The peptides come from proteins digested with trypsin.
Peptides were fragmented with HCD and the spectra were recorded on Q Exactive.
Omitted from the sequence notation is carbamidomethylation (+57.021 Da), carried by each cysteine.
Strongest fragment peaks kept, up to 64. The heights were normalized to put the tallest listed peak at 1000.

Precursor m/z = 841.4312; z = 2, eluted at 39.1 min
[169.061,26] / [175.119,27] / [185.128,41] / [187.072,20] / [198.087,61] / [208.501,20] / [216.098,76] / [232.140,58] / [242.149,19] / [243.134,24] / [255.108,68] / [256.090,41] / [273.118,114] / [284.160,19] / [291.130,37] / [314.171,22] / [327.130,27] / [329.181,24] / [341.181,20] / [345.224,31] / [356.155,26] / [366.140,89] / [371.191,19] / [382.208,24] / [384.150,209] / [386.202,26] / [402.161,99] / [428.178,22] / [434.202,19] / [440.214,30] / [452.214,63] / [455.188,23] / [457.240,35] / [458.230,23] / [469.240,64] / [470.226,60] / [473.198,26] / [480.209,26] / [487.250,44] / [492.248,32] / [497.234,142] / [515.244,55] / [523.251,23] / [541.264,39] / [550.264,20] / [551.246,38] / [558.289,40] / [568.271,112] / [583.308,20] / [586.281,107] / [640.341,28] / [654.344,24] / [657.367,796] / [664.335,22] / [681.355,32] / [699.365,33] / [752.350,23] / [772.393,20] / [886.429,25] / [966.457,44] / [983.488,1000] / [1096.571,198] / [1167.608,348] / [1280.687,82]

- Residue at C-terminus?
  It is arginine (R).

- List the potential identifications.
  EGSQIALPNDPTNLGR
ID confidence: 0.99
Competing matches: n/a

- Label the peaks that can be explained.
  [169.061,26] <b2-H2O> / [175.119,27] <y1> / [185.128,41] <int. IA> / [187.072,20] <b2> / [198.087,61] <int. SQ-H2O> / [208.501,20] <?> / [216.098,76] <int. SQ> / [232.140,58] <y2> / [242.149,19] <int. QI> / [243.134,24] <?> / [255.108,68] <int. GSQ-H2O> / [256.090,41] <b3-H2O> / [273.118,114] <int. GSQ> / [284.160,19] <?> / [291.130,37] <?> / [314.171,22] <?> / [327.130,27] <int. PND> / [329.181,24] <int. SQI> / [341.181,20] <?> / [345.224,31] <y3> / [356.155,26] <?> / [366.140,89] <?> / [371.191,19] <?> / [382.208,24] <?> / [384.150,209] <b4-H2O> / [386.202,26] <int. GSQI> / [402.161,99] <b4> / [428.178,22] <int. NDPT> / [434.202,19] <?> / [440.214,30] <int. LPND> / [452.214,63] <?> / [455.188,23] <?> / [457.240,35] <?> / [458.230,23] <?> / [469.240,64] <?> / [470.226,60] <?> / [473.198,26] <?> / [480.209,26] <?> / [487.250,44] <a5> / [492.248,32] <y9++> / [497.234,142] <b5-H2O> / [515.244,55] <b5> / [523.251,23] <?> / [541.264,39] <?> / [550.264,20] <?> / [551.246,38] <?> / [558.289,40] <a6> / [568.271,112] <b6-H2O> / [583.308,20] <?> / [586.281,107] <b6> / [640.341,28] <y6-NH3> / [654.344,24] <?> / [657.367,796] <y6> / [664.335,22] <?> / [681.355,32] <b7-H2O> / [699.365,33] <b7> / [752.350,23] <?> / [772.393,20] <y7> / [886.429,25] <y8> / [966.457,44] <y9-NH3> / [983.488,1000] <y9> / [1096.571,198] <y10> / [1167.608,348] <y11> / [1280.687,82] <y12>

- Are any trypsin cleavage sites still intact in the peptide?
  None.

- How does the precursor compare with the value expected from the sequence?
  We calculate m/z 841.4288, so the error is +2.8 ppm.